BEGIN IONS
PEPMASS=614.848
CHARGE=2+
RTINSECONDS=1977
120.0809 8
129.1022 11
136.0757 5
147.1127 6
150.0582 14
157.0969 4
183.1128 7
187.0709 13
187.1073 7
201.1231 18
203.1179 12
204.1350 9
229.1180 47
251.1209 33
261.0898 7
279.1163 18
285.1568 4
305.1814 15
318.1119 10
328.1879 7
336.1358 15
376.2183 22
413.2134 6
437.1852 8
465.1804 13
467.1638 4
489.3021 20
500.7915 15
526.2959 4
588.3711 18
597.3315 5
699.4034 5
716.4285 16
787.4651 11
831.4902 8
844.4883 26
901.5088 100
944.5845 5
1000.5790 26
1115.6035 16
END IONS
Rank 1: LDVGGAQVLATGK
Est. probability: 99%
Not ruled out: nothing close
PTMs: none
Cleavages seen: 12 of 12
Peptide ends: one end was not made by the enzyme
Stretches of unproven order: none
Identified fragments:
129.1022  y1-H2O
147.1127  y1
157.0969  VG internal
187.1073  y2-NH3
201.1231  a2
204.1350  y2
229.1180  b2
285.1568  VGGA internal
305.1814  y3
328.1879  b3
376.2183  y4
489.3021  y5
500.7915  y11^2+
588.3711  y6
699.4034  y7-NH3
716.4285  y7
787.4651  y8
844.4883  y9
901.5088  y10
1000.5790  y11
1115.6035  y12

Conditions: The sample: run type: standard; material: synthetic tryptic peptide pool. MS2 spectra: HCD, acquired on Orbitrap Fusion ETD. Sample: chemically synthesised peptides.